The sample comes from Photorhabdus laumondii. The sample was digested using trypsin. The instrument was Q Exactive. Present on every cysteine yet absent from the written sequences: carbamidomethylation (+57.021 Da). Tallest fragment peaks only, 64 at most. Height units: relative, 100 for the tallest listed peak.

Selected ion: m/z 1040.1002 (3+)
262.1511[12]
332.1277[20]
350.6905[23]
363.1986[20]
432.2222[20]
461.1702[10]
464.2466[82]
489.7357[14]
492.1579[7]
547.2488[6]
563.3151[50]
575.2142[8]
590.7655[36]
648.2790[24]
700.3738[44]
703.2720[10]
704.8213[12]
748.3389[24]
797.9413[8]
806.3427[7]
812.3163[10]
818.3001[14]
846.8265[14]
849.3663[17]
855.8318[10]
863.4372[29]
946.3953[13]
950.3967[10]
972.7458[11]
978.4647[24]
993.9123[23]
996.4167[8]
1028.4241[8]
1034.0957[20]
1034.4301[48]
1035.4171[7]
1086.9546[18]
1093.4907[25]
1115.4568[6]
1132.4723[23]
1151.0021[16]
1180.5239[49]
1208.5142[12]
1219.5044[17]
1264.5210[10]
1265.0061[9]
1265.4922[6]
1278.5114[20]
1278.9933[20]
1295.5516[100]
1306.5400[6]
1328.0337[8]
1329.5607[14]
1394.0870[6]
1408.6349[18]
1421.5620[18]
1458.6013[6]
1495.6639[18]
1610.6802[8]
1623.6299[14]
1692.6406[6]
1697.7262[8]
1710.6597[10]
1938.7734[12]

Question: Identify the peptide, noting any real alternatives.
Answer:
* MAEENQDKWSSDSDSIDSDDYHVTTSR, secure, 99%

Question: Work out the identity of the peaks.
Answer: y2 (262.15) | y3 (363.20) | y4 (464.25) | y5 (563.32) | y6 (700.37) | y6 2+ (350.69) | y7 (863.44) | y7 2+ (432.22) | y8 (978.46) | y8 2+ (489.74) | y9 (1093.49) | y9 2+ (547.25) | y10 (1180.52) | y10 2+ (590.77) | y11 (1295.55) | y11 2+ (648.28) | y12 (1408.63) | y12 2+ (704.82) | y13 (1495.66) | y13 2+ (748.34) | y14 (1610.68) | y15 (1697.73) | y15 2+ (849.37) | y17 2+ (950.40) | y18 2+ (993.91) | y19 2+ (1086.95) | y20 2+ (1151.00) | y21 2+ (1208.51) | y23 2+ (1329.56) | y24 2+ (1394.09) | y25 2+ (1458.60) | y25 3+ (972.75) | y26 3+ (996.42) | b3 (332.13) | b4 (461.17) | b5 (575.21) | b6 (703.27) | b7 (818.30) | b8 (946.40) | b9 (1132.47) | b10 (1219.50) | b11 (1306.54) | b12 (1421.56) | b14 (1623.63) | b14 2+ (812.32) | b15 (1710.66) | b15 2+ (855.83) | b17 (1938.77) | b23 2+ (1328.03) | b9-NH3 (1115.46) | b15-H2O (1692.64) | b15-H2O 2+ (846.83) | parent-H2O 3+ (1034.10) | parent-NH3 3+ (1034.43)